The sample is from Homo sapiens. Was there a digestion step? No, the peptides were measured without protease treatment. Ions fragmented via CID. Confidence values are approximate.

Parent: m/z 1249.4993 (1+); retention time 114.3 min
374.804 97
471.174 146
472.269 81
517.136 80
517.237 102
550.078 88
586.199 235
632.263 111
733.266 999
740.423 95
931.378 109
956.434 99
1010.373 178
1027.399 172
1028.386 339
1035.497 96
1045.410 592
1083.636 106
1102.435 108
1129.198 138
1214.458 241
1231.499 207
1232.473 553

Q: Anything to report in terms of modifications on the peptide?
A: Negative.

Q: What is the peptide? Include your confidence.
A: FPEEDDPTNW
Assignment confidence: very strong

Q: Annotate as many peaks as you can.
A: 517.237 y4 | 632.263 y5 | 1102.435 y9 | 733.266 b6 | 931.378 b8 | 1045.410 b9 | 1027.399 b9-H2O | 1028.386 b9-NH3 | 1231.499 parent-H2O | 1232.473 parent-NH3 | 471.174 int PEED | 586.199 int PEEDD

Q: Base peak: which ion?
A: Assignment for m/z 733.266: b6, i.e. the first 6 residues (FPEEDD), charge 1+.

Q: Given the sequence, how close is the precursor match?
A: Taking 1249.5008 as the calculated m/z, the error equals -1.2 ppm.

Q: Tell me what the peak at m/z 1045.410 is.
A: The ion at m/z 1045.410 is b9, corresponding to the first 9 residues (FPEEDDPTN), charge 1+.

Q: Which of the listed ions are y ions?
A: y4, y5 and y9.